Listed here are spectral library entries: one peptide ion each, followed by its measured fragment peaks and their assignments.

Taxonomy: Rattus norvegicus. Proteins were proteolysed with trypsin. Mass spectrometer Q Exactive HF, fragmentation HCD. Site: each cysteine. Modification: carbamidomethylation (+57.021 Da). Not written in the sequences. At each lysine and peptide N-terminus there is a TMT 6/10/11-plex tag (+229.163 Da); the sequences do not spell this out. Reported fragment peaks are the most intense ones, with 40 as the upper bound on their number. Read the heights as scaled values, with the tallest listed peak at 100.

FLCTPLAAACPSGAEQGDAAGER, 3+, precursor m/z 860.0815
MZ 133.043 INT 26 [C(cam) immonium]
MZ 175.119 INT 10 [y(1)]
MZ 183.149 INT 12 [internal-PL-CO]
MZ 211.144 INT 7 [internal-PL]
MZ 230.171 INT 7 [cleaved tag]
MZ 282.181 INT 13 [internal-PLA]
MZ 330.700 INT 6
MZ 361.184 INT 10 [y(3)]
MZ 376.204 INT 6
MZ 415.726 INT 18
MZ 424.731 INT 29
MZ 432.220 INT 7 [y(4)]
MZ 467.277 INT 6
MZ 481.273 INT 38
MZ 490.322 INT 7 [b(2)]
MZ 503.257 INT 31 [y(5)]
MZ 516.792 INT 42
MZ 552.312 INT 15
MZ 622.780 INT 30 [y(13)++]
MZ 650.356 INT 12 [b(3)]
MZ 675.307 INT 19 [y(7)]
MZ 702.797 INT 8 [y(14)++]
MZ 707.377 INT 6
MZ 733.391 INT 13 [b(4)-H2O]
MZ 751.402 INT 63 [b(4)]
MZ 803.365 INT 18 [y(8)]
MZ 932.409 INT 17 [y(9)]
MZ 933.381 INT 6
MZ 961.539 INT 22 [b(6)]
MZ 1003.444 INT 8 [y(10)]
MZ 1032.577 INT 24 [b(7)]
MZ 1060.467 INT 20 [y(11)]
MZ 1103.613 INT 19 [b(8)]
MZ 1147.497 INT 16 [y(12)]
MZ 1174.651 INT 27 [b(9)]
MZ 1226.542 INT 7 [y(13)-H2O]
MZ 1244.552 INT 100 [y(13)]
MZ 1334.682 INT 13 [b(10)]
MZ 1404.581 INT 18 [y(14)]
MZ 1475.610 INT 7 [y(15)]
Confidence: 0.99

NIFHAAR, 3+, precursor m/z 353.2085
MZ 110.072 INT 100 [H immonium]
MZ 112.087 INT 4 [R-NH3 immonium]
MZ 115.087 INT 4 [internal-AA-CO]
MZ 116.071 INT 4
MZ 120.081 INT 99 [F immonium]
MZ 136.076 INT 3
MZ 143.082 INT 3 [internal-AA]
MZ 158.093 INT 10 [y(1)-NH3]
MZ 170.121 INT 3
MZ 175.119 INT 39 [y(1)]
MZ 181.109 INT 3 [internal-HA-CO]
MZ 209.104 INT 12 [internal-HA]
MZ 215.155 INT 4
MZ 218.120 INT 4
MZ 227.630 INT 24 [y(4)++]
MZ 229.130 INT 4 [y(2)-NH3]
MZ 230.170 INT 14 [cleaved tag]
MZ 246.157 INT 14 [y(2)]
MZ 248.181 INT 14
MZ 282.157 INT 3
MZ 288.203 INT 5
MZ 300.167 INT 4 [y(3)-NH3]
MZ 301.167 INT 3 [y(5)++]
MZ 312.178 INT 3
MZ 316.218 INT 5 [a(1)]
MZ 317.194 INT 62 [y(3)]
MZ 344.214 INT 65 [b(1)]
MZ 367.229 INT 4
MZ 371.217 INT 3 [b(4)++]
MZ 376.277 INT 7
MZ 404.236 INT 3
MZ 429.304 INT 28 [a(2)]
MZ 437.225 INT 5 [y(4)-NH3]
MZ 446.246 INT 4
MZ 454.253 INT 49 [y(4)]
MZ 456.309 INT 4
MZ 457.298 INT 69 [b(2)]
MZ 576.373 INT 8 [a(3)]
MZ 601.321 INT 7 [y(5)]
MZ 604.367 INT 31 [b(3)]
Confidence: 0.99

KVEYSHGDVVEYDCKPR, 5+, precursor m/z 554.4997
MZ 110.072 INT 30 [H immonium]
MZ 136.076 INT 18 [Y immonium]
MZ 178.054 INT 100
MZ 216.931 INT 4
MZ 217.216 INT 5
MZ 217.239 INT 6
MZ 230.171 INT 13 [cleaved tag]
MZ 248.182 INT 6
MZ 307.114 INT 8
MZ 376.276 INT 15
MZ 392.237 INT 11
MZ 395.234 INT 17 [y(4)++]
MZ 401.569 INT 7 [b(6)+++]
MZ 408.271 INT 5 [b(3)++]
MZ 447.313 INT 12
MZ 458.584 INT 5
MZ 458.919 INT 39 [b(8)+++]
MZ 482.611 INT 9
MZ 489.803 INT 6 [b(4)++]
MZ 491.944 INT 6 [b(9)+++]
MZ 518.353 INT 14
MZ 519.329 INT 5
MZ 523.823 INT 10
MZ 532.631 INT 5
MZ 532.832 INT 5
MZ 532.969 INT 13
MZ 533.320 INT 31 [b(5)++]
MZ 534.264 INT 7
MZ 539.342 INT 11
MZ 572.325 INT 7
MZ 598.802 INT 17 [y(7)++]
MZ 648.333 INT 21 [y(8)++]
MZ 649.383 INT 7
MZ 687.876 INT 9 [b(8)++]
MZ 697.868 INT 12 [y(9)++]
MZ 755.383 INT 8 [y(10)++]
MZ 783.896 INT 20 [y(11)++]
MZ 851.373 INT 9
MZ 952.542 INT 6
MZ 953.539 INT 8
Confidence: 0.99

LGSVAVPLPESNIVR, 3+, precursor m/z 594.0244
MZ 104.053 INT 13
MZ 110.072 INT 24
MZ 120.081 INT 22
MZ 136.076 INT 26
MZ 157.134 INT 12
MZ 175.119 INT 13 [y(1)]
MZ 183.150 INT 28
MZ 185.129 INT 14
MZ 211.145 INT 11
MZ 226.119 INT 9
MZ 230.171 INT 54 [cleaved tag]
MZ 248.181 INT 19
MZ 303.113 INT 12
MZ 343.255 INT 17 [b(1)]
MZ 350.732 INT 30
MZ 375.274 INT 8
MZ 376.277 INT 100
MZ 407.724 INT 22 [y(7)++]
MZ 432.721 INT 11
MZ 473.332 INT 11
MZ 475.346 INT 19
MZ 487.311 INT 9 [b(3)]
MZ 489.362 INT 30
MZ 560.401 INT 14
MZ 579.862 INT 12
MZ 586.378 INT 30 [b(4)]
MZ 588.347 INT 15 [y(5)]
MZ 602.382 INT 10
MZ 603.404 INT 9
MZ 618.409 INT 8
MZ 656.420 INT 11
MZ 657.416 INT 71 [b(5)]
MZ 700.459 INT 58
MZ 723.464 INT 17
MZ 756.485 INT 34 [b(6)]
MZ 814.444 INT 60 [y(7)]
MZ 864.435 INT 20
MZ 871.523 INT 9
MZ 935.513 INT 9
MZ 1024.582 INT 28 [y(9)]
Confidence: 0.99

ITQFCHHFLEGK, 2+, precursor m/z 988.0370
MZ 109.779 INT 37
MZ 109.834 INT 40
MZ 109.890 INT 17
MZ 138.055 INT 19
MZ 168.066 INT 13
MZ 204.087 INT 19
MZ 230.170 INT 95 [cleaved tag]
MZ 315.260 INT 30 [a(1)]
MZ 343.255 INT 57 [b(1)]
MZ 376.277 INT 26 [y(1)]
MZ 433.298 INT 100 [y(2)]
MZ 444.304 INT 27 [b(2)]
MZ 562.341 INT 49 [y(3)]
MZ 572.361 INT 42 [b(3)]
MZ 675.425 INT 56 [y(4)]
MZ 719.430 INT 37 [b(4)]
MZ 816.914 INT 32 [y(11)++]
MZ 822.492 INT 70 [y(5)]
MZ 851.466 INT 13 [a(5)]
MZ 879.462 INT 40 [b(5)]
MZ 909.482 INT 21
MZ 909.974 INT 26
MZ 942.534 INT 12 [y(6)-NH3]
MZ 959.553 INT 74 [y(6)]
MZ 979.029 INT 32 [precursor-H2O++]
MZ 979.529 INT 52 [precursor-NH3++]
MZ 1016.521 INT 51 [b(6)]
MZ 1096.610 INT 29 [y(7)]
MZ 1125.581 INT 12 [a(7)]
MZ 1138.083 INT 15
MZ 1153.581 INT 35 [b(7)]
MZ 1256.643 INT 21 [y(8)]
MZ 1300.651 INT 22 [b(8)]
MZ 1403.715 INT 18 [y(9)]
MZ 1413.748 INT 14
MZ 1542.778 INT 25 [b(10)]
MZ 1632.821 INT 23 [y(11)]
MZ 1816.979 INT 17
MZ 1817.958 INT 51
MZ 1821.919 INT 21
Confidence: 0.99

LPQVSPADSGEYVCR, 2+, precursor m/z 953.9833
MZ 105.995 INT 8
MZ 106.050 INT 7
MZ 107.967 INT 10
MZ 110.072 INT 6
MZ 136.076 INT 5 [Y immonium]
MZ 138.055 INT 8
MZ 168.066 INT 6
MZ 175.120 INT 11 [y(1)]
MZ 204.087 INT 10
MZ 226.119 INT 16 [internal-PQ]
MZ 230.170 INT 55 [cleaved tag]
MZ 248.181 INT 9
MZ 304.288 INT 5
MZ 315.260 INT 40 [a(1)]
MZ 325.187 INT 7 [internal-PQV]
MZ 342.251 INT 5
MZ 343.255 INT 100 [b(1)]
MZ 412.222 INT 6 [internal-PQVS]
MZ 473.331 INT 6
MZ 568.366 INT 10 [b(3)]
MZ 597.284 INT 10 [y(4)]
MZ 639.441 INT 5 [a(4)]
MZ 667.434 INT 12 [b(4)]
MZ 754.465 INT 12 [b(5)]
MZ 782.857 INT 10 [y(14)++]
MZ 783.352 INT 11 [y(6)]
MZ 855.476 INT 11
MZ 870.378 INT 39 [y(7)]
MZ 944.514 INT 5
MZ 944.979 INT 6 [precursor-H2O++]
MZ 945.480 INT 10 [precursor-NH3++]
MZ 1037.582 INT 15 [b(8)]
MZ 1153.499 INT 21 [y(10)]
MZ 1240.532 INT 20 [y(11)]
MZ 1310.675 INT 7 [b(11)]
MZ 1339.590 INT 9 [y(12)]
MZ 1564.709 INT 68 [y(14)]
MZ 1749.826 INT 7
MZ 1751.809 INT 5
MZ 1752.836 INT 5
Confidence: 0.99